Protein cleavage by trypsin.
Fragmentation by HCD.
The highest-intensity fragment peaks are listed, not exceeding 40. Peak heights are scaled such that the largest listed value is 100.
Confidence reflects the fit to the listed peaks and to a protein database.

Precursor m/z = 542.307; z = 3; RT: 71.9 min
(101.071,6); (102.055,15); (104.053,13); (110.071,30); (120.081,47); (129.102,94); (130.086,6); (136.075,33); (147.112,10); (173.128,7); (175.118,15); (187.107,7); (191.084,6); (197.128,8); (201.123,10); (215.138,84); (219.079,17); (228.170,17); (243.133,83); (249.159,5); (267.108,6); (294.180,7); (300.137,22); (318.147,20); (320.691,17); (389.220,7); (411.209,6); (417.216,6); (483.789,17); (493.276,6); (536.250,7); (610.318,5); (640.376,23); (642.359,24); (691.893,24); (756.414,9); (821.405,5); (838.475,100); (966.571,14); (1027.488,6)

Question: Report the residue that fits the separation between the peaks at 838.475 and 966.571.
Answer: The residue matching the gap of 128.096 is lysine (K), residue mass 128.095.

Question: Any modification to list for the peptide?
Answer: No, none.

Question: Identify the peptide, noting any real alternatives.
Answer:
* LEVSMVKPTPGLTPR (0.99)

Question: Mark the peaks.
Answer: y1 = 175.118 | y6 = 640.376 | y6(2+) = 320.691 | y8 = 838.475 | y9 = 966.571 | y9(2+) = 483.789 | y12(2+) = 642.359 | y13(2+) = 691.893 | y14(2+) = 756.414 | b2 = 243.133 | b9(2+) = 493.276 | a2 = 215.138 | internal VS = 187.107 | internal SM-28 = 191.084 | internal SM = 219.079 | internal VK = 228.170 | internal VSM-18 = 300.137 | internal VSM = 318.147 | internal VSMV = 417.216 | imm(E) = 102.055 | imm(M) = 104.053

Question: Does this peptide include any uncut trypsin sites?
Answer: Zero.

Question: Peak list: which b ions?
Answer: b2 and b9.

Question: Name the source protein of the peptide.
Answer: Borealin (CDCA8, Q53HL2), residues 177 to 191.